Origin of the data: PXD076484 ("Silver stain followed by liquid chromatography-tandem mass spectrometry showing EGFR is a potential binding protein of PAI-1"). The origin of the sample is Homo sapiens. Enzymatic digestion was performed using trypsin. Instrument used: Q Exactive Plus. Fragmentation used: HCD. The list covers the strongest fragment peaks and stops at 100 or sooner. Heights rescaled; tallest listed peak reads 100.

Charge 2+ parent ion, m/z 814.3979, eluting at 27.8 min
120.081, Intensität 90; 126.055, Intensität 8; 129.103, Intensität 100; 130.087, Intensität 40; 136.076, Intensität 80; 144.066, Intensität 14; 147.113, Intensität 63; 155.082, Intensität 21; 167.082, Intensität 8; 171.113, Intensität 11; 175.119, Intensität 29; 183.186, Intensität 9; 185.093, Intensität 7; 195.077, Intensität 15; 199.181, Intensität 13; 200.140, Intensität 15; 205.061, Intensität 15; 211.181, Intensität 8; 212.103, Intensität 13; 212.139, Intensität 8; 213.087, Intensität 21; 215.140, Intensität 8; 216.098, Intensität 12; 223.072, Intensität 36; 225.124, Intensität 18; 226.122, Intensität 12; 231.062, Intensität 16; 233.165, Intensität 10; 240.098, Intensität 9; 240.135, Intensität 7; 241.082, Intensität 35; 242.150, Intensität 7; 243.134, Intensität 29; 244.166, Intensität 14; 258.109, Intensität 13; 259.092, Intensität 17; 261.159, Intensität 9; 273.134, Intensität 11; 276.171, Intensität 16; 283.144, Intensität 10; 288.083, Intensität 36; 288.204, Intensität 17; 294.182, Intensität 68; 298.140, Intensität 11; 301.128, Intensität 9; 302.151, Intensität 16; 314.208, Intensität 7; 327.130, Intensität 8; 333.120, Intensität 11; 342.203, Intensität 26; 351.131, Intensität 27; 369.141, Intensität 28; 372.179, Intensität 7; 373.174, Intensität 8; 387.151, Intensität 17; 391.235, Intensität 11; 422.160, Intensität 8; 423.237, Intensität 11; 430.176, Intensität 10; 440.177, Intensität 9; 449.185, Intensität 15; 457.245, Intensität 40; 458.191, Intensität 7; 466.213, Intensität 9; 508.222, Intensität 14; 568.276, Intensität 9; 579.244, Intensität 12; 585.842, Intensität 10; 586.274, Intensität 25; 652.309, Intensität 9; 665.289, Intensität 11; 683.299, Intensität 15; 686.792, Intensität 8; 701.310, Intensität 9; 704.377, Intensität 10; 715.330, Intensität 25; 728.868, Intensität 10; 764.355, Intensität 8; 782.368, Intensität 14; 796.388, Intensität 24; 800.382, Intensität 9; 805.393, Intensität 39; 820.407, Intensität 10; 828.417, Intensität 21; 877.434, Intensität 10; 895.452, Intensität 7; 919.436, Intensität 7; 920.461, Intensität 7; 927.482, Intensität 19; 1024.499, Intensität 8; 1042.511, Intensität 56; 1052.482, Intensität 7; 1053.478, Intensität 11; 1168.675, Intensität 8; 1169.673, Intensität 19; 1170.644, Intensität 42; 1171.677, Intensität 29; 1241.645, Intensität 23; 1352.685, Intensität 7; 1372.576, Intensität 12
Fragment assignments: y1+ at 147.113, y2+ at 294.182, y3+ at 457.245, y5+ at 715.330, y6+ at 828.417, y7+ at 927.482, y10+ at 1241.645, y12++ at 728.868, b2+ at 259.092, b3+ at 387.151, b4+ at 458.191, b5+ at 586.274, b6+ at 701.310, b7+ at 800.382, b9+ at 1042.511, y1-H2O+ at 129.103, y1-NH3+ at 130.087, y2-H2O+ at 276.171, y11-NH3+ at 1352.685, b2-H2O+ at 241.082, b3-H2O+ at 369.141, b4-H2O+ at 440.177, b5-H2O+ at 568.276, b6-H2O+ at 683.299, b7-H2O+ at 782.368, b8-H2O+ at 895.452, b9-H2O+ at 1024.499, a1+ at 144.066, precursor-H2O++ at 805.393, int AK at 200.140, int IE-CO at 215.140, int SQ at 216.098, int IE-H2O at 225.124, int IE at 243.134, int VIE at 342.203, int IEE at 372.179, imm. F at 120.081, imm. Y at 136.076
Candidate: (ac)-ESQAKDVIEEYFK
Assignment confidence: highly likely
PTMs: acetylation on the N-terminus
Elemental formula: C73H110N16O26
Protein match: Small ribosomal subunit protein eS12 (RPS12, P25398)
Species: Homo sapiens
Observed mass: 1626.781 Da
Stretches of unproven order: none